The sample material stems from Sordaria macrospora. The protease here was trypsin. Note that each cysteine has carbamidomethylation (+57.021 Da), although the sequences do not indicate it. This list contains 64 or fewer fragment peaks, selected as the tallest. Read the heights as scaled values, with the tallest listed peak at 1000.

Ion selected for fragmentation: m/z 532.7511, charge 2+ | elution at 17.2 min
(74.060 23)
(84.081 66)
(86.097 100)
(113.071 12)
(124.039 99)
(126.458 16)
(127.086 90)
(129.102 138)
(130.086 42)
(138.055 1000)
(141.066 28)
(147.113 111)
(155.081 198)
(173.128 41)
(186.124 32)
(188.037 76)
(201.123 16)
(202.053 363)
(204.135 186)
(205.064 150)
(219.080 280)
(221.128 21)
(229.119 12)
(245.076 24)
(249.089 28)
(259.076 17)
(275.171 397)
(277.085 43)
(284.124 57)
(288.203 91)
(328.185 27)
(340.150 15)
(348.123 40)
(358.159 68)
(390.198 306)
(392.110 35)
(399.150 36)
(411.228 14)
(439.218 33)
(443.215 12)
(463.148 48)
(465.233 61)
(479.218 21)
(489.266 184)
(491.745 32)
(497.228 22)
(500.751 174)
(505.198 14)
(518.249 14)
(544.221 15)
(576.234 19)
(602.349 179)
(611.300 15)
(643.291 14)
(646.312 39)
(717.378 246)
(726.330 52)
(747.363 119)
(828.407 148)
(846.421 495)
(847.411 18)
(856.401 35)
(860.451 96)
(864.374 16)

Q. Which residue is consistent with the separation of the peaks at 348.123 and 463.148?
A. Delta = 115.025; match: aspartate (D) (residue mass 115.027).

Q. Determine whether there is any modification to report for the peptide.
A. Yes. Modification(s): oxidation on M2.

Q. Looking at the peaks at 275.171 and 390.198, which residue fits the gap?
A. A gap of 115.027 fits aspartate (D), residue mass 115.027.

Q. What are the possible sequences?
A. AM(ox)EDLVDAGK (very strong)

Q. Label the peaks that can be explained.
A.
147.113 → y1
204.135 → y2
275.171 → y3
390.198 → y4
489.266 → y5
602.349 → y6
717.378 → y7
846.421 → y8
497.228 → y9^2
219.080 → b2
348.123 → b3
463.148 → b4
576.234 → b5
129.102 → y1-H2O
130.086 → y1-NH3
186.124 → y2-H2O
828.407 → y8-H2O
465.233 → y9-CH4SO^2
155.081 → b2-CH4SO
284.124 → b3-CH4SO
399.150 → b4-CH4SO
611.300 → b6-CH4SO
726.330 → b7-CH4SO
500.751 → precursor-CH4SO^2
201.123 → int(DL-CO)
229.119 → int(DL)
245.076 → int(ED)
249.089 → int(M(ox)E-CO)
259.076 → int(M(ox)E-H2O)
277.085 → int(M(ox)E)
328.185 → int(DLV)
340.150 → int(EDL-H2O)
358.159 → int(EDL)
392.110 → int(M(ox)ED)
443.215 → int(DLVD)
505.198 → int(M(ox)EDL)
84.081 → Imm-K-NH3
86.097 → Imm-L/I

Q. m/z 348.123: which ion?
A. m/z 348.123 = b3; the first 3 residues (AME), charge 1+.